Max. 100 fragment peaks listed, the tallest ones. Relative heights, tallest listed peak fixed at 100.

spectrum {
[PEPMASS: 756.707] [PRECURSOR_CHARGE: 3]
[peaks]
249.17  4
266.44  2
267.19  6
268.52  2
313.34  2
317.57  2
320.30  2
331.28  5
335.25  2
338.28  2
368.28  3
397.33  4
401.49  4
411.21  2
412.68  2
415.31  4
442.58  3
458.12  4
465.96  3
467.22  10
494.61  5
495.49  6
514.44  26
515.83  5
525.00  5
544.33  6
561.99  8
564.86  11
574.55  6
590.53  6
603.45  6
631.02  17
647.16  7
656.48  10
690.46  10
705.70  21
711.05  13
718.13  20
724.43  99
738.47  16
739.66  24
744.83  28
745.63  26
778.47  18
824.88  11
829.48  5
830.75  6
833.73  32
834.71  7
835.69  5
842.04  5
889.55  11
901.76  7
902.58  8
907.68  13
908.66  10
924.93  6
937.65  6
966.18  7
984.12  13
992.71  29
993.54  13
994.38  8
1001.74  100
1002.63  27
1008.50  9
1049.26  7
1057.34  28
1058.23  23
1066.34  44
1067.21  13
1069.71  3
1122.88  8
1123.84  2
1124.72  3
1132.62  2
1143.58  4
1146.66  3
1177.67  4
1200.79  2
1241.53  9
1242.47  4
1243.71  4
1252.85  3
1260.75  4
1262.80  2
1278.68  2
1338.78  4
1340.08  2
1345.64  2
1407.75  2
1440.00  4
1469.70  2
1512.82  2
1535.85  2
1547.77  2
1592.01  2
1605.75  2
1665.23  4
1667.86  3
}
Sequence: HEAEK[Label:13C(6)15N(2)]PETSENTETSGK[Label:13C(6)15N(2)]IEK[Label:13C(6)15N(2)]
Estimated confidence: 99%
Other candidates: none
Calculated mass: 2267.0979 Da
Protein match: LIM domain and actin-binding protein 1 (Lima1, Q9ERG0)
Protein positions: 170-189
Organism: Mus musculus
Neutral mass: 2267.099 Da
Fragment ions: y(18) 2+ (1001.74), y(19) 2+ (1066.34), y(15) 2+ (833.73), y(18)-H2O 2+ or b(18) 2+ (992.71), b(19) 2+ or y(19)-H2O 2+ (1057.34), y(7) (778.47), b(11) 2+ (631.02), b(18)-H2O 2+ (984.12), y(8) (907.68), y(19) 3+ (711.05), y(8)-H2O (889.55), b(10)-H2O 2+ (564.86), y(15)-NH3 2+ or y(15)-H2O 2+ (824.88), b(4) (467.22), y(8) 13C (908.66), y(9) (1008.50), y(10) 2+ (561.99), y(16) 2+ (901.76), y(17) 2+ (966.18), b(5) (603.45), y(5) (590.53), b(7) (829.48), y(3) (397.33), y(12) (1338.78), b(2)-H2O (249.17), b(11) (1260.75), b(10) (1146.66), b(3) (338.28)

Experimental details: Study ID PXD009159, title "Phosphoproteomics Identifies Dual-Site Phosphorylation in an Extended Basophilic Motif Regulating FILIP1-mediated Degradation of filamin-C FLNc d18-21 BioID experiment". The analysed material came from Mus musculus. Conditions of this sample: strain: C2; material: myotubes; treatment: electrical pulse stimulation 4 h; time: differentiation day 4; extract: streptavidin pull-down of biotinylated proteins; mixed conditions: BirA* control, BirA*-FLNc d18-21 with biotin, BirA*-FLNc d18-21 without biotin. Digestion enzyme: trypsin. MS instrument: LTQ Orbitrap Elite. Expect fragment mass errors of up to 0.5 m/z.